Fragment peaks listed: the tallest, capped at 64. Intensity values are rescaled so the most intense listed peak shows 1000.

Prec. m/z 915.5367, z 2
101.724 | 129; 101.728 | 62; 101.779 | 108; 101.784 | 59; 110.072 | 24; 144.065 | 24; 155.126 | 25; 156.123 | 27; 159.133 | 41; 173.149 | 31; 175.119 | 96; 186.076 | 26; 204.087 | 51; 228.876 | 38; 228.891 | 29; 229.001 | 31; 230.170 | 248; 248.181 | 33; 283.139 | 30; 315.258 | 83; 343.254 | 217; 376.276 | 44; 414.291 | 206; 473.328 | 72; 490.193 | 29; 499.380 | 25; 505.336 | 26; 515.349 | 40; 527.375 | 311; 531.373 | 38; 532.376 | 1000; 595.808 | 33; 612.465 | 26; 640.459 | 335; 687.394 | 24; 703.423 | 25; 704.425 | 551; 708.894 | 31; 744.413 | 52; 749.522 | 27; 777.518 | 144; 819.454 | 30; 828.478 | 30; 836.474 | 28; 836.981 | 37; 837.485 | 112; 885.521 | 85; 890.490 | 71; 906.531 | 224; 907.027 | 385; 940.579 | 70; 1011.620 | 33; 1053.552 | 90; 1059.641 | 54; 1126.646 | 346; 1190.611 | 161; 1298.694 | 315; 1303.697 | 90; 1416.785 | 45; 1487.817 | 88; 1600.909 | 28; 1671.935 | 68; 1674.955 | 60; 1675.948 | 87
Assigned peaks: 175.119 is y_1; 532.376 is y_2; 704.425 is y_4; 819.454 is y_5; 890.490 is y_6; 1053.552 is y_7; 1190.611 is y_8; 595.808 is y_8^2; 1303.697 is y_9; 1416.785 is y_10; 708.894 is y_10^2; 1487.817 is y_11; 744.413 is y_11^2; 343.254 is b_1; 414.291 is b_2; 527.375 is b_3; 640.459 is b_4; 777.518 is b_5; 940.579 is b_6; 1011.620 is b_7; 1126.646 is b_8; 1298.694 is b_10; 828.478 is b_11^2; 515.349 is y_2-NH3; 687.394 is y_4-NH3; 315.258 is a_1; 499.380 is a_3; 612.465 is a_4; 749.522 is a_5; 906.531 is p-H2O^2; 907.027 is p-NH3^2; 110.072 is H immonium; 230.170 is cleaved tag
Call: [TMT6plex]-IALLHYADGDK[TMT6plex]R
P(correct): 99%
PTMs: a TMT 6/10/11-plex tag on the N-terminus and a TMT 6/10/11-plex tag on K11
Chemical formula: C77[13C]8H138N20[15N]2O22
Theoretical neutral mass: 1829.0565 Da
Precursor mass error: +1.3 ppm
Explained intensity: 78%
Cleavages seen: 10 of 11
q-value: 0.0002
Taxon: Oceanidesulfovibrio marinus
Measured neutral mass: 1829.059 Da

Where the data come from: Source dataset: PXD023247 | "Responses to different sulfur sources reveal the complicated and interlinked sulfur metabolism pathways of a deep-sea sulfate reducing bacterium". The sample analysed here came from Oceanidesulfovibrio marinus. Experimental condition: run type: fraction series; strain: CS1; material: cells. The protease here was trypsin. MS instrument: Q Exactive Plus | fragmentation: HCD.